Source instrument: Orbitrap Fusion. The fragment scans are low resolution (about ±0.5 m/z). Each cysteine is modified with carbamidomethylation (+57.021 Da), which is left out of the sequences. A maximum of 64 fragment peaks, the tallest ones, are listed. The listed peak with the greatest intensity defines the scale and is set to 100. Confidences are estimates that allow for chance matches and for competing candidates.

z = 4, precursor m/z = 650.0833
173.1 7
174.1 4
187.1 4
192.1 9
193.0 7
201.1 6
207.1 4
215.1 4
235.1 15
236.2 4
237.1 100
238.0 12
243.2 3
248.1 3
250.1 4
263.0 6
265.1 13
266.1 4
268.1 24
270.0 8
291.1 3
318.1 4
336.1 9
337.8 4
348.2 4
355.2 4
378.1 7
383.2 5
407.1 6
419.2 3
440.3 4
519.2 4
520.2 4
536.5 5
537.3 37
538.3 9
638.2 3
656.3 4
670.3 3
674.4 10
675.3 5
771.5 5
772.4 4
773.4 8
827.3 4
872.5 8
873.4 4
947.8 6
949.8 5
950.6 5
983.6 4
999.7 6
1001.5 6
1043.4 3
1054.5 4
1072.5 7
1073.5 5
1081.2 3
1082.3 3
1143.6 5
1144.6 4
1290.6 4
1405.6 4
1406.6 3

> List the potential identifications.
TYTAYVDLEK[Label:13C(6)15N(2)]DFAAEVVHPGDLK[Label:13C(6)15N(2)]
Confidence: confident, 99%

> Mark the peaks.
192.1 is y3++, 237.1 is a2+, 250.1 is y2-H2O+, 265.1 is b2+, 268.1 is y2+, 348.2 is b3-H2O+, 383.2 is y3+, 419.2 is b4-H2O+, 440.3 is y4+, 519.2 is y5-H2O+, 537.3 is y5+, 538.3 is y5+ isotope, 656.3 is y6-H2O+, 674.4 is y6+, 675.3 is y6+ isotope, 773.4 is y7+, 872.5 is y8+, 873.4 is y8+ isotope, 983.6 is y9-H2O+, 999.7 is y18++, 1001.5 is y9+, 1054.5 is y10-H2O+, 1072.5 is y10+, 1073.5 is y10+ isotope, 1081.2 is y19++, 1143.6 is y11+, 1144.6 is y11+ isotope, 1405.6 is y13+, 1406.6 is y13+ isotope

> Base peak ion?
The identity of the m/z 237.1 peak is a2+: the first 2 residues (TY), charge 1+, minus CO.